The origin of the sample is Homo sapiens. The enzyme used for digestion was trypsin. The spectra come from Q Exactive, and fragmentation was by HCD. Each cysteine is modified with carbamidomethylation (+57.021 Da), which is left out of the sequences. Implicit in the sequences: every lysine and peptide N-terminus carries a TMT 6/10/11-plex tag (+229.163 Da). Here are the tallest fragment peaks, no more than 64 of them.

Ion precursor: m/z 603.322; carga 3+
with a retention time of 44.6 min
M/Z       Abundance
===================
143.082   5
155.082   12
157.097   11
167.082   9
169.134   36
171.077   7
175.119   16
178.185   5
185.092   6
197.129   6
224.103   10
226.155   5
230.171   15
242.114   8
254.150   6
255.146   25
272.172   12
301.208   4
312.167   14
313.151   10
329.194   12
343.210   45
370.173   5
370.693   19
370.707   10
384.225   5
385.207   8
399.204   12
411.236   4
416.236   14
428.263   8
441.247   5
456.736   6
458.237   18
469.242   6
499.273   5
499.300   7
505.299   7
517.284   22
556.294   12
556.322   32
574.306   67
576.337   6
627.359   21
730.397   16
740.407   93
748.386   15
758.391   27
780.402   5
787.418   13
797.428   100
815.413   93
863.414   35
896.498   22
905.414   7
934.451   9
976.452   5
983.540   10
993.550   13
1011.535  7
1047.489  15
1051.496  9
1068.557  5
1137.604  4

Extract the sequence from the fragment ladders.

The precursor's neutral mass is 1806.944 Da, given m/z 603.322 and charge 3+.

y-ion ladder, read starting at the C-terminus, from H2O plus a proton (19.018):
y1 175.119: +156.101 = R
y2 272.172: +97.053 = P
y3 329.194: +57.022 = G
y4 428.263: +99.069 = V
y5 499.300: +71.037 = A
y6 556.322: +57.022 = G
y7 627.359: +71.037 = A
y8 740.407: +113.048 = P(+15.99)
y9 797.428: +57.021 = G
y10 896.498: +99.070 = V
y11 993.550: +97.052 = P
y13 1137.604: +144.054 = perhaps G + S (order unknown)
Delta (MH+ - last y): 670.35 = an unassigned stretch

The b ladder begins at 1.007 (a proton) and is read from the N-terminus:
b ion 416.236: +415.229 = perhaps W, or A + D, or E + G, after taking off the terminal +229.16 (order unknown)
b ion 517.284: +101.048 = T
b ion 574.306: +57.022 = G
b ion 758.391: +184.085 = perhaps P + S (order unknown)
b ion 815.413: +57.022 = G
b ion 1011.535: +196.122 = perhaps P + V (order unknown)
b ion 1068.557: +57.022 = G

Joining the ladders at b 574.306 and y 1137.604: 97.05 = P
Joining the ladders at b 758.391 and y 1137.604: 87.04 = S

From these steps alone: [415.229]TGPSGPVGP(+15.99)AGAVGPR.

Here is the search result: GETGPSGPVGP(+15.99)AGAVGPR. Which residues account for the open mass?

415.229 = (+229.16)-GE (calculated 415.227)
Total: 1806.943 Da calculated, 1806.944 Da from the precursor.

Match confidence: 90%
Fragment assignments:
  175.119 y1
  272.172 y2
  329.194 y3
  428.263 y4
  499.300 y5
  556.322 y6
  627.359 y7
  740.407 y8
  370.707 y8 2+
  797.428 y9
  896.498 y10
  993.550 y11
  1137.604 y13
  416.236 b2
  517.284 b3
  574.306 b4
  758.391 b6
  815.413 b7
  1011.535 b9
  1068.557 b10
  255.146 y2-NH3
  312.167 y3-NH3
  411.236 y4-NH3
  780.402 y9-NH3
  499.273 b3-H2O
  556.294 b4-H2O
  730.397 a6
  787.418 a7
  983.540 a9
  143.082 int GP(+15.99)-CO
  155.082 int GP
  157.097 int VG
  167.082 int PS-H2O
  169.134 int PV-CO
  171.077 int GP(+15.99)
  185.092 int PS
  197.129 int PV
  224.103 int GPS-H2O
  242.114 int GPS
  254.150 int GPV
  313.151 int P(+15.99)AGA
  469.242 int P(+15.99)AGAVG
  230.171 cleaved tag